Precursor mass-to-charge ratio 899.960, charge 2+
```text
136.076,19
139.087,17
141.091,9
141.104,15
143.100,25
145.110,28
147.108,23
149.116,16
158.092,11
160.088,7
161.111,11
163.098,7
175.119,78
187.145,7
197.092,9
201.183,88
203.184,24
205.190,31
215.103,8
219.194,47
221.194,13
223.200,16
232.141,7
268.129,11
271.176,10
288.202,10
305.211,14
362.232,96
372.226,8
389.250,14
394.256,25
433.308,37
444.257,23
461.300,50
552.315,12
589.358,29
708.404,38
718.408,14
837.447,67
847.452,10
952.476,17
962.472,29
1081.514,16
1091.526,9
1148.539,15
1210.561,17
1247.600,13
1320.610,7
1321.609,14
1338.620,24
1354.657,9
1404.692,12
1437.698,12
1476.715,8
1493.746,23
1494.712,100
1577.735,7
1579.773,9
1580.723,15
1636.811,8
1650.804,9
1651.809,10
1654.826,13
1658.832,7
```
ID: (itraq8)-GVQEEDEGVYTIR, 99%
Modifications: an iTRAQ 8-plex tag on the N-terminus; Chemical formula: C70[13C]7H123N20[15N]O28; Monoisotopic mass: 1797.9052 Da; Backbone bonds with an ion: 12 of 12; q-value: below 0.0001; Source protein: Uncharacterized LOC110956396 (A0A3Q1G0X7); Species: Acanthochromis polyacanthus; Observed mass: 1797.905 Da
Peak annotations: 175.119 -> y1; 288.202 -> y2; 389.250 -> y3; 552.315 -> y4; 708.404 -> y6; 837.447 -> y7; 952.476 -> y8; 1081.514 -> y9; 1210.561 -> y10; 1338.620 -> y11; 1437.698 -> y12; 362.232 -> b1; 461.300 -> b2; 589.358 -> b3; 718.408 -> b4; 847.452 -> b5; 962.472 -> b6; 1091.526 -> b7; 1148.539 -> b8; 1247.600 -> b9; 158.092 -> y1-17; 271.176 -> y2-17; 372.226 -> y3-17; 1320.610 -> y11-18; 1321.609 -> y11-17; 1494.712 -> b11-17; 433.308 -> a2; 136.076 -> imm. Y; 305.211 -> cleaved tag

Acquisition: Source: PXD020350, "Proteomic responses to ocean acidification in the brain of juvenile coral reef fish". The sample was obtained from Acanthochromis polyacanthus. Recorded for this sample: material: whole brain; time: juvenile, 5 weeks old; extract: protein, tryptic peptides, SCX fractionated; mixed channels: control and elevated CO2 (short-term, long-term, inter-generational) for sensitive and tolerant parental phenotypes. The protease used was trypsin. Recorded on Q Exactive HF.